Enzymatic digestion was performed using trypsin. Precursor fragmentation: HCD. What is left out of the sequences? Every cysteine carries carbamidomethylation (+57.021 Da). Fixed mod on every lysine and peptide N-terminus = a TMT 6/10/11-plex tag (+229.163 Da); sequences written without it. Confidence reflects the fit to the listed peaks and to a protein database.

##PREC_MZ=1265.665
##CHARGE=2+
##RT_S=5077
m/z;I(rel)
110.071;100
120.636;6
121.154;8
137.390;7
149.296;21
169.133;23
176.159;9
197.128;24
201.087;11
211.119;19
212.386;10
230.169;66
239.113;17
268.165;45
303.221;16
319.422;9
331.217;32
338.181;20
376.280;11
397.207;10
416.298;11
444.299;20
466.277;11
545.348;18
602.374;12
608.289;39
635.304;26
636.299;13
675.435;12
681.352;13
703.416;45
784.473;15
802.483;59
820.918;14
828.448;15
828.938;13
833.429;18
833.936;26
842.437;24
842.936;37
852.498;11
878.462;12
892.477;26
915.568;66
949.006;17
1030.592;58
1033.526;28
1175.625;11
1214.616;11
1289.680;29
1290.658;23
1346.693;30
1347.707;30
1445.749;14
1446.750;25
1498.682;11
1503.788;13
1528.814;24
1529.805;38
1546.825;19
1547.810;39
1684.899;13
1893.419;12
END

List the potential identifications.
{"TLTGTVIDSGDGVTHVIPVAEGY": 0.99}

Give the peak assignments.
110.071 [immonium H], 915.568 [b7], 230.169 [cleaved tag], 802.483 [b6], 1030.592 [b8], 268.165 [internal-PVA], 703.416 [b5], 1529.805 [b14-H2O 13C], 842.936 [b15^2 13C], 331.217 [b1], 1347.707 [b12 13C], 1346.693 [b12], 1289.680 [b11], 833.936 [b15-H2O^2 13C], 635.304 [y6], 197.128 [internal-PV], 1528.814 [b14-H2O], 842.437 [b15^2], 169.133 [internal-PV-CO], 444.299 [b2], 338.181 [internal-VTH], 1546.825 [b14], 211.119 [internal-TH-CO], 545.348 [b3], 833.429 [b15-H2O^2], 239.113 [internal-TH], 303.221 [a1], 784.473 [b6-H2O], 1445.749 [b13], 602.374 [b4], 201.087 [internal-AE], 397.207 [internal-PVAE]

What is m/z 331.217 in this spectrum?
You are looking at b1 at m/z 331.217, which corresponds to the first residue (T), charge 1+.

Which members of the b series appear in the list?
b1, b2, b3, b4, b5, b6, b7, b8, b11, b12, b13, b14 and b15.

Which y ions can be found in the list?
y6.

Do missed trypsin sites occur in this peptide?
None present.